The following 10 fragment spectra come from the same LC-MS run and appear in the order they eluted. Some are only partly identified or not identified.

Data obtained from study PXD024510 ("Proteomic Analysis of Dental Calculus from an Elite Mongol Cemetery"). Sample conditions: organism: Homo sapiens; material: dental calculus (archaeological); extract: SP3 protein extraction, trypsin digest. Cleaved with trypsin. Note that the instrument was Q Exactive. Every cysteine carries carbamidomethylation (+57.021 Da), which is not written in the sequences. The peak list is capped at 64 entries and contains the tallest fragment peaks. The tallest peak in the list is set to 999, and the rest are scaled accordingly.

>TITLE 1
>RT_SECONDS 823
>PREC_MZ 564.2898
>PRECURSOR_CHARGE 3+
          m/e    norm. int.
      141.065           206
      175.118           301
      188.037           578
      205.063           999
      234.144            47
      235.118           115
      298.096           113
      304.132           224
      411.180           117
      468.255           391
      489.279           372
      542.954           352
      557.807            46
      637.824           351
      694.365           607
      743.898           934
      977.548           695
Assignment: unassigned

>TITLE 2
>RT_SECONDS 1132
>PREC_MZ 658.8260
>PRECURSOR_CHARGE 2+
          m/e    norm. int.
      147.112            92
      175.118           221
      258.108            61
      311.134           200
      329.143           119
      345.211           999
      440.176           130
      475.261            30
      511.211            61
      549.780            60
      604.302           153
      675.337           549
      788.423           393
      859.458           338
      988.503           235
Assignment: unknown

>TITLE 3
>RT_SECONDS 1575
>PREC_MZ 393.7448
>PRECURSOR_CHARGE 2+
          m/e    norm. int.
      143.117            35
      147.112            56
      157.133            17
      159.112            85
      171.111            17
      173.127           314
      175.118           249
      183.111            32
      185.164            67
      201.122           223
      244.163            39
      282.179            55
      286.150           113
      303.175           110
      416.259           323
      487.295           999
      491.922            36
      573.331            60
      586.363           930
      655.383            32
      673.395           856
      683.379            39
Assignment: LSVAIQR, 0.98
Mods: none | Molecular formula: C34H63N11O10 | Intensity explained: 91%
Matched peaks:
internal VA-28	143.117
internal VA	171.111
a2	173.127
y1	175.118
b2-18	183.111
b2	201.122
b3-18	282.179
y2-17	286.150
y2	303.175
y3	416.259
y4	487.295
y5	586.363
y6-18	655.383
y6	673.395

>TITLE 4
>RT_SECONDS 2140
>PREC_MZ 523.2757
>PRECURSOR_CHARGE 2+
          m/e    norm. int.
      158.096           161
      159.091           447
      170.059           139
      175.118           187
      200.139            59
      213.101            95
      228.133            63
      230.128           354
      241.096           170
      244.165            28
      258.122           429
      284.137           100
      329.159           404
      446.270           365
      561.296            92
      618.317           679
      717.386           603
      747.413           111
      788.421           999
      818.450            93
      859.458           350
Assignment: WAAVGDSLAR, 0.99
Mods: none | Molecular formula: C46H72N14O14 | Intensity explained: 84%
Matched peaks:
imm W	159.091
y1	175.118
internal AVG	228.133
a2	230.128
b2	258.122
b3	329.159
y4	446.270
y5	561.296
y6	618.317
y7	717.386
y8	788.421
y9	859.458

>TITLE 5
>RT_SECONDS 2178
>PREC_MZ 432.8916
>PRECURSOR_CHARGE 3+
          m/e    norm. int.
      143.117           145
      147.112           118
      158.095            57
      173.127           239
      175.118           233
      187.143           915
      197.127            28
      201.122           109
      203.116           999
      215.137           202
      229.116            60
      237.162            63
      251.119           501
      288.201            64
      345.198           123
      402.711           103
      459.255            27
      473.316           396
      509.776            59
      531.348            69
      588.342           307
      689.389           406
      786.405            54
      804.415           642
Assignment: FMTLDTDGKIR, 0.99
Mods: none | Molecular formula: C56H93N15O18S | Intensity explained: 73%
Matched peaks:
y1	175.118
internal TL-28	187.143
internal TL-18	197.127
internal LD-28	201.122
internal TL	215.137
internal LD	229.116
y4^2	237.162
a2	251.119
y2	288.201
y6^2	345.198
y7^2	402.711
y8^2	459.255
y4	473.316
y9^2	509.776
y5	588.342
y6	689.389
y7-18	786.405
y7	804.415

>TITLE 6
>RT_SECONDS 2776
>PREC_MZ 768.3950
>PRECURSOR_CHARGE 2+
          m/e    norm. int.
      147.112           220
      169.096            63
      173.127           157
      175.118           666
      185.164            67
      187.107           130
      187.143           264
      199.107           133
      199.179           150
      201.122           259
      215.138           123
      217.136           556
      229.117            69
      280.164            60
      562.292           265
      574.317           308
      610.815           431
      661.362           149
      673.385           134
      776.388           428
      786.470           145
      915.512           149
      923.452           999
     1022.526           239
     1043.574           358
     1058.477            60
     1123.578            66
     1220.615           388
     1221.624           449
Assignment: VSEPTVFDVTQASR, 0.90
Mods: none | Molecular formula: C66H106N18O24 | Intensity explained: 64%
Matched peaks:
b2-18	169.096
internal TV-28	173.127
y1	175.118
b2	187.107
internal PT	199.107
internal TV	201.122
y5	562.292
y11^2	610.815
y6	661.362
y7	776.388
y8	923.452
y9	1022.526
y10	1123.578
y11	1220.615
y11 isotope	1221.624

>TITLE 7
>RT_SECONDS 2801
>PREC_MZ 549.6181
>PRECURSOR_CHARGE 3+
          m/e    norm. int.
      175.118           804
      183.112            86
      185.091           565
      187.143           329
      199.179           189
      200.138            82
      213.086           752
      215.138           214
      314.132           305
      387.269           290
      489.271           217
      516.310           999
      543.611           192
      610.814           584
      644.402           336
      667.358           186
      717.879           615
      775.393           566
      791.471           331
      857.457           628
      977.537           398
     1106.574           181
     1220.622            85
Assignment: not identified

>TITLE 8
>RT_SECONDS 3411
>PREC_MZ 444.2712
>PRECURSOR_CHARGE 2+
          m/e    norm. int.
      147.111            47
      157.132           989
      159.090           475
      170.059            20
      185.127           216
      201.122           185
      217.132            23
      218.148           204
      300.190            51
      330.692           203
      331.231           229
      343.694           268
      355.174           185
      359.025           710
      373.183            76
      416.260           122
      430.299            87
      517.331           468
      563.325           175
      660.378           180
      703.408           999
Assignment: ALWSVLAK, 0.95
Mods: none | Molecular formula: C43H70N10O10 | Intensity explained: 76%
Matched peaks:
y1	147.111
a2	157.132
imm W	159.090
b2	185.127
y2-17	201.122
y2	218.148
internal SVL	300.190
y3	331.231
y6-17^2	343.694
internal WSV-18	355.174
internal WSV	373.183
y4	430.299
y5	517.331
y6	703.408

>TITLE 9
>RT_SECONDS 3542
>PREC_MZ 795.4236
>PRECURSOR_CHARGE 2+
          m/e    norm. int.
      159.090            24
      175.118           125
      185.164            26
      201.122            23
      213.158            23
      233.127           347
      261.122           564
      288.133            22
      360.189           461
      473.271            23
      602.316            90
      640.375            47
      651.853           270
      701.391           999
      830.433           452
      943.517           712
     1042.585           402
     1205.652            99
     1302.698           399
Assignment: WTPYVIEPSAGLTR, 0.99
Mods: none | Molecular formula: C74H112N18O21 | Intensity explained: 99%
Matched peaks:
imm W	159.090
y1	175.118
internal VI-28	185.164
internal VI	213.158
internal PY-28	233.127
internal PY	261.122
b2	288.133
internal PYV	360.189
internal PYVI	473.271
internal PYVIE	602.316
y12^2	651.853
y7	701.391
y8	830.433
y9	943.517
y10	1042.585
y11	1205.652
y12	1302.698

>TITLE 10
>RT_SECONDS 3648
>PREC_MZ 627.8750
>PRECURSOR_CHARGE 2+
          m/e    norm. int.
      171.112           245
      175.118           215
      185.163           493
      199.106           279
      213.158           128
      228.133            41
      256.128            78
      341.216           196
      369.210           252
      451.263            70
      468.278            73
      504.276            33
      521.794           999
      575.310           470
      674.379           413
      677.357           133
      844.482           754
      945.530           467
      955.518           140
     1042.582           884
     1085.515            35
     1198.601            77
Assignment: VIPTGLVAELSR, 0.99
Mods: none | Molecular formula: C56H99N15O17 | Intensity explained: 92%
Matched peaks:
internal GL	171.112
y1	175.118
a2	185.163
internal PT	199.106
b2	213.158
internal PTG	256.128
internal GLVA	341.216
internal IPTG	369.210
b5	468.278
y4	504.276
y10^2	521.794
y5	575.310
y6	674.379
y8	844.482
y9	945.530
y10	1042.582